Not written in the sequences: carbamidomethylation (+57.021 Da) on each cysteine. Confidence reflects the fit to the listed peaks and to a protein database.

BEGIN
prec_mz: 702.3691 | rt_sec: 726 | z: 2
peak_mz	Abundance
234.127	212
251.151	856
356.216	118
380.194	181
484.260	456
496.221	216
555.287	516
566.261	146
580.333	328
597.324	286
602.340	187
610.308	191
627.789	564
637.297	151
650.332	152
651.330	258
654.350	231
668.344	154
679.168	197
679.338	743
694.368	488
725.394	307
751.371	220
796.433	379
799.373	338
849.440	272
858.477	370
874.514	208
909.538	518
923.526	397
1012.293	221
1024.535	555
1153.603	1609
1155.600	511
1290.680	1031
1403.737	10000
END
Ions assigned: [(484.260, "y4+"), (555.287, "y5+"), (654.350, "y6+"), (725.394, "y7+"), (796.433, "y8+"), (1024.535, "y10+"), (1153.603, "y11+"), (251.151, "b2+"), (380.194, "b3+"), (679.338, "b6+"), (849.440, "b8+")]
Rank 1: IHEDIAAVAEAHK [99%]
Modifications: none; Elemental formula: C61H98N18O20; Calculated mass: 1402.7205 Da; Bonds covered: 7 of 12; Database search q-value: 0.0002; Precursor neutral mass: 1402.724 Da; Specificity: one end was not made by the enzyme; Order not shown by the fragments: I1-H2, D4-I5, E10-K13

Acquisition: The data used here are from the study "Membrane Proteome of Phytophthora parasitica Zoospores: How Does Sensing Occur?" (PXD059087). Biological source: Phytophthora nicotianae. Sample details: material: zoospore flagella membrane fraction; time: zoospore stage; medium: V8 liquid medium, then 2% water agar for 7 days, zoospores released in water; extract: membrane-enriched (Mem-PER), SDS-PAGE gel band in-gel tryptic digest. Protease used: trypsin. MS/MS acquired on timsTOF Pro.